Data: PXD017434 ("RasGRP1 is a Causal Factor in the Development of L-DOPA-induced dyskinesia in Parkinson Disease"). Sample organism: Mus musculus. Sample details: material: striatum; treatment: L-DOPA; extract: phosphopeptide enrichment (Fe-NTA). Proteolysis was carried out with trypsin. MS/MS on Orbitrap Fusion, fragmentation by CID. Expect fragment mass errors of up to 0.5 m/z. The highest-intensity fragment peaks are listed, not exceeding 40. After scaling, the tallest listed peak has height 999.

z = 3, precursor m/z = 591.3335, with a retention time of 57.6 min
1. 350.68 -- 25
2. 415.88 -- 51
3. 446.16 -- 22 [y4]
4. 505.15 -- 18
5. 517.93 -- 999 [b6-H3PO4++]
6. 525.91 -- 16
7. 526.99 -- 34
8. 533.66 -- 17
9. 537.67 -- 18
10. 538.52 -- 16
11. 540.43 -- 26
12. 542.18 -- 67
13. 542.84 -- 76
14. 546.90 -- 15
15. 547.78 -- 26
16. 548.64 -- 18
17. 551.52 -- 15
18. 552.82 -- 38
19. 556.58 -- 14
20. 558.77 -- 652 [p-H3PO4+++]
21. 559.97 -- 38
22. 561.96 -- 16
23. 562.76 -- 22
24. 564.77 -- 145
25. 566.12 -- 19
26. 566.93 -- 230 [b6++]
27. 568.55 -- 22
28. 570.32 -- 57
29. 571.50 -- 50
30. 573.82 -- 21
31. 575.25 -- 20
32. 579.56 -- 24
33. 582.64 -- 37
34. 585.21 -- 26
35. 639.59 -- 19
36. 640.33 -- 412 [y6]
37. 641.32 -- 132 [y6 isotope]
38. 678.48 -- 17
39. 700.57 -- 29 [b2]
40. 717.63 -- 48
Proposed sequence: [TMT6plex]-LK[TMT6plex]PPGT[Phospho]PPPSSR [0.90]
Mods: a TMT 6/10/11-plex tag on the N-terminus, a TMT 6/10/11-plex tag on K2 and phosphorylation on T6; Monoisotopic mass: 1770.9799 Da; Bond coverage: 3 of 11; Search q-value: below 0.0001; Neutral mass: 1770.979 Da; Order taken from the database: L1-K2, P3-T6, P9-R12